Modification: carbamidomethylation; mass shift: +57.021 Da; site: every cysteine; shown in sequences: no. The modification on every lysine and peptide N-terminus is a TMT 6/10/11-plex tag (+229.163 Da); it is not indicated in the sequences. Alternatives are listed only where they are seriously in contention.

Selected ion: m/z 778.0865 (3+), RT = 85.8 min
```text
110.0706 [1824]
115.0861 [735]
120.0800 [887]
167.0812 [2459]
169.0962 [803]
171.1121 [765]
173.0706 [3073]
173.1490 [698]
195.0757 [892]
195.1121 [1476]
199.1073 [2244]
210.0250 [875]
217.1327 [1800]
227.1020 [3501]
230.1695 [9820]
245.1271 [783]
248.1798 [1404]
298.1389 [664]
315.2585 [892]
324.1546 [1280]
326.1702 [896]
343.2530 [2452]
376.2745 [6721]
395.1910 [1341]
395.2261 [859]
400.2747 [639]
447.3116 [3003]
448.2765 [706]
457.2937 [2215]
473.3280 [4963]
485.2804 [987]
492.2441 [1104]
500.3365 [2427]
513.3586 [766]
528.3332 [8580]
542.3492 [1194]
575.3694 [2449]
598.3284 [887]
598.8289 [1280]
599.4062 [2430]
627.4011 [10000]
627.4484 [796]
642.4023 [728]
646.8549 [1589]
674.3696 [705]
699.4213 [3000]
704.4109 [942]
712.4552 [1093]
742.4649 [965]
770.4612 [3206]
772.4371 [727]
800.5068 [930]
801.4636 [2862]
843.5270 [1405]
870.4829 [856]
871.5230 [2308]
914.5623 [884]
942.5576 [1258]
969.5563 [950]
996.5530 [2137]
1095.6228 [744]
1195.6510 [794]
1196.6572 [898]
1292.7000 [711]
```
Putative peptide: LGGAVPFAPPEVS[Phospho]PEQAK
Certainty: 0.99
Modified residues: phosphorylation on S13
Elemental formula: C98[13C]8H169N22[15N]2O32P
Precursor mass error: +4.1 ppm
Explained intensity: 70%
Bond coverage: 12 of 17
Organism: Homo sapiens
Precursor neutral mass: 2331.238 Da
Residues whose order the peaks leave open: P6-F7, P9-S13
Fragment assignments:
y1: 376.2745
y2: 447.3116
y3: 575.3694
y4: 704.4109
y5: 801.4636
b1: 343.2530
b2: 400.2747
b3: 457.2937
b4: 528.3332
b5: 627.4011
b7: 871.5230
b8: 942.5576
y6-H3PO4: 870.4829
y7-H3PO4: 969.5563
y7-H3PO4++: 485.2804
y9-H3PO4: 1195.6510
y9-H3PO4++: 598.3284
y10-H3PO4: 1292.7000
y10-H3PO4++: 646.8549
a1: 315.2585
a4: 500.3365
a5: 599.4062
a7: 843.5270
a8: 914.5623
internal-AP: 169.0962
internal-AV: 171.1121
internal-PP: 195.1121
internal-PE-CO: 199.1073
internal-PF-CO: 217.1327
internal-PE: 227.1020
internal-PF: 245.1271
internal-PPE: 324.1546
internal-PEV: 326.1702
internal-APPE: 395.1910
imm. F: 120.0800
whole tag: 230.1695
y9-H3PO4++ M+1: 598.8289
y9-H3PO4 M+1: 1196.6572

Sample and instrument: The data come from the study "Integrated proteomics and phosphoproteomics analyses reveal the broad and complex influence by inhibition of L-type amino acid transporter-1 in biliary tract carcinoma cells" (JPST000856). Sample organism: Homo sapiens. Sample details: strain: HuCCT1; material: biliary tract cancer cells; extract: IMAC phosphopeptide enrichment. Proteins were cut into peptides with trypsin. Data acquired on Q Exactive.